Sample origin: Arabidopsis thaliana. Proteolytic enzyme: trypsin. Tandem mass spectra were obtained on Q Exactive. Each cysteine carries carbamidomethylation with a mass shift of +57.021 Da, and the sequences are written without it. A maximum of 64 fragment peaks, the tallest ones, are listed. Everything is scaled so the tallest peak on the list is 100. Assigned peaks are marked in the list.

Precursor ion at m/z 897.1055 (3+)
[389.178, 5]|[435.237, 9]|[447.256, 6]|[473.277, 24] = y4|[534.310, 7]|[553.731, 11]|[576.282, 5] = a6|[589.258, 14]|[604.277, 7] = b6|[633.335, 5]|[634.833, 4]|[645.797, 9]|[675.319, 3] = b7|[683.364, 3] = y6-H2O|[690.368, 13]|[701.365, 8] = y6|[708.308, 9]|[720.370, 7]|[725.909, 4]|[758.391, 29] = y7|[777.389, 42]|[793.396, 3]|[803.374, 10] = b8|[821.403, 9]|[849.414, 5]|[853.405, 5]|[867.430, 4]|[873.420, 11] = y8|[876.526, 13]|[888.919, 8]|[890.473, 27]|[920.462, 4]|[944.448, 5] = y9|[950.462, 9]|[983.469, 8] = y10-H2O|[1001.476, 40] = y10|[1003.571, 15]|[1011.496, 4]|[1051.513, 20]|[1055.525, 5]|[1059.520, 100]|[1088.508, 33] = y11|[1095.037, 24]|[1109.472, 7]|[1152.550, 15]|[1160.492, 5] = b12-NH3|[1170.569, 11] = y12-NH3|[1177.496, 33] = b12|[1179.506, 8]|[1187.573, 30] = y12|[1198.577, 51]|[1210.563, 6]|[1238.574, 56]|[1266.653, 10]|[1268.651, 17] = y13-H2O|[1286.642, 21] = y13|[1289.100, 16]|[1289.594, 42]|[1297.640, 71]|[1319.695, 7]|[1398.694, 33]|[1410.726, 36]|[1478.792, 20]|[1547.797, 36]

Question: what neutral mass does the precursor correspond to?
In daltons, 2688.295, from (m/z − 1.00728) × 3.

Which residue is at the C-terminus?
Residue: lysine (K).

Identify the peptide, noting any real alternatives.
* NM[+15.9949]ITGAAQMDGAILVVSGADGPMPQTK - near certain, 99%

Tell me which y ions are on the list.
y4, y6, y7, y8, y9, y10, y11, y12 and y13.

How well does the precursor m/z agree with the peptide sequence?
Against the calculated m/z of 897.1046, the error is +1.0 ppm.

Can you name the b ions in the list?
b6, b7, b8 and b12.

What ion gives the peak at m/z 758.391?
At m/z 758.391: y7, corresponding to the last 7 residues (GPMPQTK), charge 1+.